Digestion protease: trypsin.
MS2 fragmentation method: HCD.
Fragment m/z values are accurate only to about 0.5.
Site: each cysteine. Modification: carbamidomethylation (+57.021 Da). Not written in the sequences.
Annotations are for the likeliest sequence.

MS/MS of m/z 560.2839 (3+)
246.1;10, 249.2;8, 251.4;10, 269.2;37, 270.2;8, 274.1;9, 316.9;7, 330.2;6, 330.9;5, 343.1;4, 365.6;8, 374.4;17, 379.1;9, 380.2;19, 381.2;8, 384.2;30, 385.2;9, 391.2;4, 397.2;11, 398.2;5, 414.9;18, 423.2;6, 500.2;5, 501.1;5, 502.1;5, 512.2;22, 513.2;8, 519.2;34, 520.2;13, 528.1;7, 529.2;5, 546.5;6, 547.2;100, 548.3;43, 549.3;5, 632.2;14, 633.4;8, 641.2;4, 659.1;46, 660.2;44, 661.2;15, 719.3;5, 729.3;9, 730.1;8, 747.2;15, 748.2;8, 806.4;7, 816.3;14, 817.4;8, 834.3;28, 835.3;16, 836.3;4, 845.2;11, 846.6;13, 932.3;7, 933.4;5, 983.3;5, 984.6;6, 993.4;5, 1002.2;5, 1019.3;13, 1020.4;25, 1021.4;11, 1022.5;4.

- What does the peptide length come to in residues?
  It has 13 residues.

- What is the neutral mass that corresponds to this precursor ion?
  The neutral mass is 1677.830 Da, from (m/z − 1.00728) × 3.

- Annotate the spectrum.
  y2 +HL = 269.2; y3 +Q = 397.2; y4 +D = 512.2; y5 +F = 659.1; y5(2+) = 330.2; y6 +W = 845.2; y6(2+) = 423.2; y7 +S = 932.3; y8 +S = 1019.3; b3 +RLN = 384.2; b4 +Y = 547.2; b4(2+) = 274.1; b6 +IS = 747.2; b6(2+) = 374.4; b7 +S = 834.3; b8 +W = 1020.4; y3-H2O = 379.1; y3-NH3 = 380.2; y5-H2O = 641.2; b6-H2O = 729.3; b7-H2O = 816.3; a4 = 519.2; a5 = 632.2; b3 13C = 385.2; y4 13C = 513.2; b4 13C = 548.3; b6 13C = 748.2; b7-H2O 13C = 817.4; b7 13C = 835.3; y7 13C = 933.4; b8 13C = 1021.4

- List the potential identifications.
  RLNYISSWFDQHL
P(correct): 0.99

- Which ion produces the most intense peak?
  For m/z 547.2, the assignment is b4: the first 4 residues (RLNY), charge 1+.

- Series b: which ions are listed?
  b3, b4, b6, b7 and b8.

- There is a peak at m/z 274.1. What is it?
  Peak m/z 274.1 -> b4(2+): the first 4 residues (RLNY), charge 2+.

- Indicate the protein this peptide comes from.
  Uncharacterized peptidase YuxL (yuxL, P39839), residues 645 to 657.